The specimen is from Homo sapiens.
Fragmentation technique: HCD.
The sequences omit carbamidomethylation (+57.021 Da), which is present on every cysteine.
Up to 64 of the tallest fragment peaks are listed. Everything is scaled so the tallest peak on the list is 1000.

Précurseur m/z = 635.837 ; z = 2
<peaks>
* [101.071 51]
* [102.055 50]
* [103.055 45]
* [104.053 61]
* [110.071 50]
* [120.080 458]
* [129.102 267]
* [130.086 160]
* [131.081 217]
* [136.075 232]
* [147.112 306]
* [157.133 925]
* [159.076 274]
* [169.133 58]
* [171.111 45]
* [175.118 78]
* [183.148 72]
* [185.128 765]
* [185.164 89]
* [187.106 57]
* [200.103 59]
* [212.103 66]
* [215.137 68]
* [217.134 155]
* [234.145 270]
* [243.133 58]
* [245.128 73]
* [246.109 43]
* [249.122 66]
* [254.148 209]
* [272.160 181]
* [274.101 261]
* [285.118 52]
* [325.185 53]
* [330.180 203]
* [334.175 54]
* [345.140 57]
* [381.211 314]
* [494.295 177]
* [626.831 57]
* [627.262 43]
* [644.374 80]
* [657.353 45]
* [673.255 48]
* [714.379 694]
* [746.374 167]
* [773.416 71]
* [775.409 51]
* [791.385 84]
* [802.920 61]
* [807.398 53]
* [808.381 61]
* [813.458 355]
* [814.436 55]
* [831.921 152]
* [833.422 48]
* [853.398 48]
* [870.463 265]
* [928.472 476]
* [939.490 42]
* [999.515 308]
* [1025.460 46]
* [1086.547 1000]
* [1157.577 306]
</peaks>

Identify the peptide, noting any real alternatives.
1. LASADVGYLFSK (prob. 0.99)

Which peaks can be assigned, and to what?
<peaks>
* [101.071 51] [unassigned]
* [102.055 50] [unassigned]
* [103.055 45] [unassigned]
* [104.053 61] [unassigned]
* [110.071 50] [unassigned]
* [120.080 458] [imm. F]
* [129.102 267] [y1-H2O]
* [130.086 160] [y1-NH3]
* [131.081 217] [int(AS-CO)]
* [136.075 232] [imm. Y]
* [147.112 306] [y1]
* [157.133 925] [a2]
* [159.076 274] [int(AS)]
* [169.133 58] [unassigned]
* [171.111 45] [unassigned]
* [175.118 78] [unassigned]
* [183.148 72] [unassigned]
* [185.128 765] [b2]
* [185.164 89] [unassigned]
* [187.106 57] [unassigned]
* [200.103 59] [unassigned]
* [212.103 66] [unassigned]
* [215.137 68] [unassigned]
* [217.134 155] [unassigned]
* [234.145 270] [y2]
* [243.133 58] [unassigned]
* [245.128 73] [unassigned]
* [246.109 43] [unassigned]
* [249.122 66] [unassigned]
* [254.148 209] [b3-H2O]
* [272.160 181] [b3]
* [274.101 261] [int(SAD)]
* [285.118 52] [unassigned]
* [325.185 53] [b4-H2O]
* [330.180 203] [unassigned]
* [334.175 54] [int(GYL)]
* [345.140 57] [int(ASAD)]
* [381.211 314] [y3]
* [494.295 177] [y4]
* [626.831 57] [p-H2O^2]
* [627.262 43] [unassigned]
* [644.374 80] [unassigned]
* [657.353 45] [y5]
* [673.255 48] [unassigned]
* [714.379 694] [y6]
* [746.374 167] [unassigned]
* [773.416 71] [unassigned]
* [775.409 51] [unassigned]
* [791.385 84] [unassigned]
* [802.920 61] [unassigned]
* [807.398 53] [unassigned]
* [808.381 61] [unassigned]
* [813.458 355] [unassigned]
* [814.436 55] [unassigned]
* [831.921 152] [unassigned]
* [833.422 48] [unassigned]
* [853.398 48] [unassigned]
* [870.463 265] [unassigned]
* [928.472 476] [y8]
* [939.490 42] [unassigned]
* [999.515 308] [y9]
* [1025.460 46] [unassigned]
* [1086.547 1000] [y10]
* [1157.577 306] [y11]
</peaks>

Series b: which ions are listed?
b2 and b3.

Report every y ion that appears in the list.
y1, y2, y3, y4, y5, y6, y8, y9, y10 and y11.